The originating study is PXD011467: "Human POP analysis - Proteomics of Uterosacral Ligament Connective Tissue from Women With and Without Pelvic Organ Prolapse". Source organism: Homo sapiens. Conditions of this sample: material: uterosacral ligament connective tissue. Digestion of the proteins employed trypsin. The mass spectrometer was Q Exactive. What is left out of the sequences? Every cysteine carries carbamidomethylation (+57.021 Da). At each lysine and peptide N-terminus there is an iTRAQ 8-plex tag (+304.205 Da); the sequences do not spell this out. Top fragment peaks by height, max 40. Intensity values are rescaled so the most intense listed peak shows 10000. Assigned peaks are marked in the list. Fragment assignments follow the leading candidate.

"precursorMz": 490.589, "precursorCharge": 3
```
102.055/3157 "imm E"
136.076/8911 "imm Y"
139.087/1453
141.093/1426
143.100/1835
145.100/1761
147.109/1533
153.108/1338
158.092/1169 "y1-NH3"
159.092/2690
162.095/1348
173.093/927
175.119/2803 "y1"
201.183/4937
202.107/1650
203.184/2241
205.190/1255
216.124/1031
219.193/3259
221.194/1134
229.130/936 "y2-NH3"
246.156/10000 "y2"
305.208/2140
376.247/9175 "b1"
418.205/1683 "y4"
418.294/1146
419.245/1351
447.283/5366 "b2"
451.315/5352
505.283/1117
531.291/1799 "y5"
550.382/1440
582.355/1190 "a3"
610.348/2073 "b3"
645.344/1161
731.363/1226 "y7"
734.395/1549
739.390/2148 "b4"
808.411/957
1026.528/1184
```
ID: AAYEAELGDAR
Match probability: 99%
Molecular formula: C56[13C]7H100N17[15N]O22
Intensity explained: 52%
Backbone bonds with an ion: 8 of 10
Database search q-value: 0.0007
Source protein: Prelamin-A/C (LMNA, P02545)
Protein's organism: Homo sapiens
Measured neutral mass: 1468.745 Da